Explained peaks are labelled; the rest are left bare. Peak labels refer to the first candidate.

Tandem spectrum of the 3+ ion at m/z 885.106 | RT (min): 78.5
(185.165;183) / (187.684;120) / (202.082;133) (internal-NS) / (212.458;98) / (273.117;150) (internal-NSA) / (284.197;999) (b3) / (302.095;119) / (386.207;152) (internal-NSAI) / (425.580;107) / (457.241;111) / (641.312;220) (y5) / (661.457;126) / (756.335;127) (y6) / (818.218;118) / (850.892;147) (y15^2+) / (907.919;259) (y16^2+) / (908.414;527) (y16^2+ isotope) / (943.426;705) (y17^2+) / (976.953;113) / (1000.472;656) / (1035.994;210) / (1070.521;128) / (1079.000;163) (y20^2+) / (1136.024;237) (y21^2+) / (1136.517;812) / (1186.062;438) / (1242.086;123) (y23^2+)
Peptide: AVIVNSAIANAC(+57.02)TGEQGLKDAYTMR
Estimated confidence: 90%
Other contenders: none in contention
Mods: carbamidomethylation on C12 | Explained intensity: 54% | Bond coverage: 9 of 24 | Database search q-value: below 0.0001 | Order not fixed by the main ion series: A1-V2, S6-I8, A11-K19, A21-R25

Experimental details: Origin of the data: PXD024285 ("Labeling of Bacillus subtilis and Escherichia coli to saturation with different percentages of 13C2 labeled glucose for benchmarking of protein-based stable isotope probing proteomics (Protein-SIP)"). Species listed for the study: Escherichia coli and Bacillus subtilis subsp. subtilis 6051-HGW. Sample details: strain: ATCC 6051; material: cells; medium: Bacillus minimal medium with glucose; treatment: glucose-2-13C labeling; dose: 0% 13C2 glucose (natural abundance). enzyme=trypsin. Note that the data were acquired on Q Exactive Plus with HCD fragmentation.